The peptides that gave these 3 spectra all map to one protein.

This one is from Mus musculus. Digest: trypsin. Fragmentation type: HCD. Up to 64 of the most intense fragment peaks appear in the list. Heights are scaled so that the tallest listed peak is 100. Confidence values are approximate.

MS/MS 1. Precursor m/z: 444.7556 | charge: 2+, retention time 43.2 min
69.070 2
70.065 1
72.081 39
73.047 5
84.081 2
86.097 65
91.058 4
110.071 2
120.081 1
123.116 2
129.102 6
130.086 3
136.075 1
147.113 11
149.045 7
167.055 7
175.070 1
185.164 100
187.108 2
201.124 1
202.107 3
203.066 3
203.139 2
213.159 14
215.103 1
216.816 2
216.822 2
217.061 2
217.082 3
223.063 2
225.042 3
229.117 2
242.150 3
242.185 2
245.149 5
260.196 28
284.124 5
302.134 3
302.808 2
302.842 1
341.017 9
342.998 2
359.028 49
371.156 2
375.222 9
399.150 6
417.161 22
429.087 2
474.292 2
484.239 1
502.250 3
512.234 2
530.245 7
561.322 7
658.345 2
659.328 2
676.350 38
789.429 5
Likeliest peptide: VIN(deam)SVDIK, 99%
Peak identities: 185.164 a2, 86.097 imm. L/I, 72.081 imm. V, 676.350 y6, 260.196 y2, 417.161 internal N(deam)SVD, 213.159 b2, 147.113 y1, 375.222 y3, 561.322 y5, 129.102 y1-H2O, 789.429 y7, 284.124 internal N(deam)SV-H2O, 302.134 internal N(deam)SV, 203.066 internal N(deam)S, 130.086 y1-NH3, 659.328 y6-NH3, 474.292 y4, 84.081 imm. K-NH3, 242.185 y2-H2O, 187.108 internal SV, 229.117 internal IN(deam), 658.345 y6-H2O, 175.070 internal N(deam)S-CO, 215.103 internal VD, 201.124 internal IN(deam)-CO

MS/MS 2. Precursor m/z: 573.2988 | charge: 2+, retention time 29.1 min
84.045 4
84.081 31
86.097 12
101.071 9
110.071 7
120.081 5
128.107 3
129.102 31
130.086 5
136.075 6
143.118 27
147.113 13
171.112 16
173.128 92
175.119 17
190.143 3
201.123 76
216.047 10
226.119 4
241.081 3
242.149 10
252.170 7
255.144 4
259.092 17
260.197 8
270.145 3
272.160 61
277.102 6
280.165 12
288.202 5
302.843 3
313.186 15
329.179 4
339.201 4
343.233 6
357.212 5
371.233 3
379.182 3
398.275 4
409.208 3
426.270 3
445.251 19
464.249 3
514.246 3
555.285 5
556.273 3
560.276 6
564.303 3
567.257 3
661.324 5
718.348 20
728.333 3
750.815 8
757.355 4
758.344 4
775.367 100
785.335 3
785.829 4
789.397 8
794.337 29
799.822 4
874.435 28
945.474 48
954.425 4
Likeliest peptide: TVAVGGTDGNVR, 99%
Peak identities: 775.367 y8, 173.128 a2, 201.123 b2, 272.160 b3, 945.474 y10, 874.435 y9, 143.118 internal VA-CO, 718.348 y7, 445.251 y4, 175.119 y1, 171.112 internal VA, 560.276 y5, 343.233 a4, 661.324 y6, 758.344 y8-NH3, 757.355 y8-H2O, 379.182 y8-H2O^2, 371.233 b4

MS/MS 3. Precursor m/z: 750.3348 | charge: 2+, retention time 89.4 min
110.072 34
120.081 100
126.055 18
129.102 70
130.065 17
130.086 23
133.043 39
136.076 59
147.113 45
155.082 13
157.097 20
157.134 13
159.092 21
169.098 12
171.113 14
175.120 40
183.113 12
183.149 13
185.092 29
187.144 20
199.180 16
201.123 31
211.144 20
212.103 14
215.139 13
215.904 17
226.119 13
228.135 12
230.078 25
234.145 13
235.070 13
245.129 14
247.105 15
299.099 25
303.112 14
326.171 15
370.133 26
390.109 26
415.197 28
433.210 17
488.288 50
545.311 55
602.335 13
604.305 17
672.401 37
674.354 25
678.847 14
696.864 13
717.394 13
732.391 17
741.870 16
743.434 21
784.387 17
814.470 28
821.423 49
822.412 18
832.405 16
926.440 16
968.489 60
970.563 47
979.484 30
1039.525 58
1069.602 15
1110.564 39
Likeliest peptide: DNC(cam)AAFFEGPPFK, 99%
Peak identities: 120.081 imm. F, 129.102 y1-H2O, 968.489 y8, 1039.525 y9, 545.311 y5, 488.288 y4, 821.423 y7, 147.113 y1, 133.043 imm. C(cam), 1110.564 y10, 390.109 b3, 230.078 b2, 674.354 y6, 130.086 y1-NH3, 303.112 internal C(cam)AA

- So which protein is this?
  WD repeat-containing protein 1 (Wdr1, O88342).

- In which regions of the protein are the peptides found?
  VINSVDIK (148-155), DNCAAFFEGPPFK (168-180), TVAVGGTDGNVR (459-470).

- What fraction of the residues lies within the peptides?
  The peptides include 33 of the 606 residues of the protein (5%).